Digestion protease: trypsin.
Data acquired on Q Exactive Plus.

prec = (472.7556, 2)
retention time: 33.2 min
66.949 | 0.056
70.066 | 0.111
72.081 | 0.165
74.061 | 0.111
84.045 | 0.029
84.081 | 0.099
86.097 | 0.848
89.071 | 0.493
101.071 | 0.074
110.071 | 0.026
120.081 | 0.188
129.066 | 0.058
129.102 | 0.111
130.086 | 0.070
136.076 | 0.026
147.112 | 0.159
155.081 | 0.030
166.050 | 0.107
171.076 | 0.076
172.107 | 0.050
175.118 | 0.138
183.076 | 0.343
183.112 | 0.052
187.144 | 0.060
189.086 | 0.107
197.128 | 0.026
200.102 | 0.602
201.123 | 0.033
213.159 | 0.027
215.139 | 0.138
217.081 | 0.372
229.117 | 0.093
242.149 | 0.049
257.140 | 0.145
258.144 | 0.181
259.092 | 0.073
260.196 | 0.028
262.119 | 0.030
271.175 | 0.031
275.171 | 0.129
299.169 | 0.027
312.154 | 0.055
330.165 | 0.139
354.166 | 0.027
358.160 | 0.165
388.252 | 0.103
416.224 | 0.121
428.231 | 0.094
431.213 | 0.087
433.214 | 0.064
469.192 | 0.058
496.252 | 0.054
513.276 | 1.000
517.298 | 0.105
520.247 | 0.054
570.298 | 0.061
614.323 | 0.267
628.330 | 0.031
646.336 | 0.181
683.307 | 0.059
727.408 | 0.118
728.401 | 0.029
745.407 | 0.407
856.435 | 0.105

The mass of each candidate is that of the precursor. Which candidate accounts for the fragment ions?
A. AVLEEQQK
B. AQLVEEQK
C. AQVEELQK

Candidate C.

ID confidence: almost certain
Peak assignments: 72.081 (Imm-V) | 84.045 (Imm-E-H2O) | 84.081 (Imm-K-NH3) | 86.097 (Imm-L/I) | 101.071 (Imm-Q) | 129.102 (y1-H2O) | 130.086 (y1-NH3) | 147.112 (y1) | 172.107 (a2) | 183.076 (b2-NH3) | 200.102 (b2) | 201.123 (internal VE-CO) | 229.117 (internal VE) | 242.149 (internal LQ) | 258.144 (y2-NH3) | 259.092 (internal EE) | 271.175 (a3) | 275.171 (y2) | 299.169 (b3) | 358.160 (internal VEE) | 388.252 (y3) | 428.231 (y7-H2O^2+) | 517.298 (y4) | 628.330 (y5-H2O) | 646.336 (y5) | 727.408 (y6-H2O) | 745.407 (y6) | 856.435 (y7-NH3)